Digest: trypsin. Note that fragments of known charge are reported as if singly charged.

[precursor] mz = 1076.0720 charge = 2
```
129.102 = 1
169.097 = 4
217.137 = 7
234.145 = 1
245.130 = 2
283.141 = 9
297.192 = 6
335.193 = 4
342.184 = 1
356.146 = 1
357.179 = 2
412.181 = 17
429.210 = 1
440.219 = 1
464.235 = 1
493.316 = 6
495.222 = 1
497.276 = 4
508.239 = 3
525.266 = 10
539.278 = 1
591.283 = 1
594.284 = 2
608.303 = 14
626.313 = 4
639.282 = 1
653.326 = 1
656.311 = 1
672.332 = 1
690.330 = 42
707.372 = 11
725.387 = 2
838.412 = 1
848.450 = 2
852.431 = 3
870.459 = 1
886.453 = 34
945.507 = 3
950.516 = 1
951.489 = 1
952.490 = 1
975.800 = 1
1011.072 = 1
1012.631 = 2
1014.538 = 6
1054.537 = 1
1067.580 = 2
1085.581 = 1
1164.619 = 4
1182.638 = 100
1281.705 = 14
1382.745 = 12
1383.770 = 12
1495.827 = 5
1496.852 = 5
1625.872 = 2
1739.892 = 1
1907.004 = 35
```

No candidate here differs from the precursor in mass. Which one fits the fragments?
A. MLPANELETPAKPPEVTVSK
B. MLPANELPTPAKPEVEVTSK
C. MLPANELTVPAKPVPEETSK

Final answer: C, MLPANELTVPAKPVPEETSK. Count the b and y ions that match: 7 for A, 8 for B and 15 for C.

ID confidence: 0.99
Assignments: y1-H2O 129.102 | PA internal 169.097 | a2 217.137 | y2 234.145 | b2 245.130 | PAN internal 283.141 | PAK internal 297.192 | y3 335.193 | b3 342.184 | PEE internal 356.146 | NEL internal 357.179 | PANE internal 412.181 | y4 464.235 | PAKPV internal 493.316 | PANEL internal 525.266 | PANELT internal 626.313 | b6-NH3 639.282 | b6 656.311 | y6 690.330 | b8-H2O 852.431 | y8 886.453 | y18-NH3(2+) 945.507 | b9-H2O 951.489 | b9-NH3 952.490 | y9 1014.538 | y10 1085.581 | y11-H2O 1164.619 | y11 1182.638 | y12 1281.705 | y13 1382.745 | y14 1495.827 | y18 1907.004